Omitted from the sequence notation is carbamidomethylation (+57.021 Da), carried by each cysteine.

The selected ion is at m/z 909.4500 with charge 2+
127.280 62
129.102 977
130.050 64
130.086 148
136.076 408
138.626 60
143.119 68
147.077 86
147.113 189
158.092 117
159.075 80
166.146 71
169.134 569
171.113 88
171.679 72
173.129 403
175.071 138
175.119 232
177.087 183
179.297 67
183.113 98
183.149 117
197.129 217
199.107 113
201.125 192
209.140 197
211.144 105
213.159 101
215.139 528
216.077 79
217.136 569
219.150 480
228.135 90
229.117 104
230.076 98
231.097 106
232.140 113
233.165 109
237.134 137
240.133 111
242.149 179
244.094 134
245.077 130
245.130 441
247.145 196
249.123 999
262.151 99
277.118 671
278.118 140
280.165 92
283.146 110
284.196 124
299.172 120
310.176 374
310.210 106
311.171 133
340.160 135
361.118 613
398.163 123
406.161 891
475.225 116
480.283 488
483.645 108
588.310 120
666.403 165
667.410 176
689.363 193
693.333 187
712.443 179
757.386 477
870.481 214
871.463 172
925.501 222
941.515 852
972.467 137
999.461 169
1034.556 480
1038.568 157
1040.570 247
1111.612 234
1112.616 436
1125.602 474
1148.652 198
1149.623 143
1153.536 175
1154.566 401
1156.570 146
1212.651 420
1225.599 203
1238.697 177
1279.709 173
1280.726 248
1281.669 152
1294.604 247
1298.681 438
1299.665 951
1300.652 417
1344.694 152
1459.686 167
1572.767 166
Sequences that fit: {"LMNDMTAVALNYGIYK as its M+1 isotope": "70%", "LMN(deam)DMTAVALNYGIYK": "15%"}
The extra dalton could be deamidation or an isotope peak.
Protein match: Heat shock protein 105 kDa (HSPH1, Q92598)
Residues: 170-185
Observed mass: 1816.885 Da (M+1 peak)
Fragment ions (top candidate):
147.113	y1
310.176	y2
480.283	y4
757.386	y6
870.481	y7
941.515	y8
1040.570	y9
1111.612	y10
1212.651	y11
1572.767	y14
245.130	b2
129.102	y1-H2O
130.086	y1-NH3
1156.570	b11-H2O
217.136	a2
242.149	int(AVA)
284.196	int(VAL)
299.172	int(ALN)
361.118	int(MND)
136.076	imm. Y
1112.616	y10+i

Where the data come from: Taxon: Homo sapiens. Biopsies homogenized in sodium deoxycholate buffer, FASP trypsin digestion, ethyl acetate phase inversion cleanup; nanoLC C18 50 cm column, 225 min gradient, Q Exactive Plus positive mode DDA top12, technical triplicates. Digestion protease: trypsin. Fragmentation method: HCD.